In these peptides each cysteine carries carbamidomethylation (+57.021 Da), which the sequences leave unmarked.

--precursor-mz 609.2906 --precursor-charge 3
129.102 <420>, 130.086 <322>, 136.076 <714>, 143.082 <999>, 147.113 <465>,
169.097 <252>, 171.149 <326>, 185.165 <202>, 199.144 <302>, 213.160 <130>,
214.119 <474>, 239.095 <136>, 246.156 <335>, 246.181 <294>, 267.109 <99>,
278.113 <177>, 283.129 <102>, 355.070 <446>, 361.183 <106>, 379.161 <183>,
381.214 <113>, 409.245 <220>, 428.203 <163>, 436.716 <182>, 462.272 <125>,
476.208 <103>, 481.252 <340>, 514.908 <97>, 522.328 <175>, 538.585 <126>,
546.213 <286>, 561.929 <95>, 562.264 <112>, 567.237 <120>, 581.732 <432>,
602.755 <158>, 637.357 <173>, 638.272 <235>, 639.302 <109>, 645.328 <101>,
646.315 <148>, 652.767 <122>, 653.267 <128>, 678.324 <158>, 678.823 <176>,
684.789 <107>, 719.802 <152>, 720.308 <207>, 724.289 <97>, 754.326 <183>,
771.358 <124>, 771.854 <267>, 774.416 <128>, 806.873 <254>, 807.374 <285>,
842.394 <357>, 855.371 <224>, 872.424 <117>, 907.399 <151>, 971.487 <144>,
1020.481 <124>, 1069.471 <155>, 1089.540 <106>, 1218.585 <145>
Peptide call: KSQHYLDVTDEESFK
Certainty: secure, 99%
Calculated monoisotopic mass: 1824.8530 Da; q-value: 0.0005; Protein: 3-oxoacyl-[acyl-carrier-protein] reductase (3-ketoacyl-acyl carrier protein reductase) (COPRO5265_0255, B5Y776); Precursor neutral mass: 1824.850 Da
Marked peaks: 129.102 y1-H2O, 130.086 y1-NH3, 136.076 Imm-Y, 147.113 y1, 381.214 y3, 428.203 b7-NH3 2+, 436.716 b7 2+, 481.252 b4, 639.302 y5, 754.326 y6, 855.371 y7, 872.424 b7, 971.487 b8, 1069.471 y9

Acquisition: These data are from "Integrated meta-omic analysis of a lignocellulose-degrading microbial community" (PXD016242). Experimental condition: organism: SEM1b microbial consortium (Ruminiclostridium thermocellum, Coprothermobacter proteolyticus, Methanothermobacter thermautotrophicus and others); material: cells from culture; medium: spruce cellulose medium; time: 13 h. Proteolytic enzyme: trypsin. The spectra come from Q Exactive, and fragmentation was by HCD.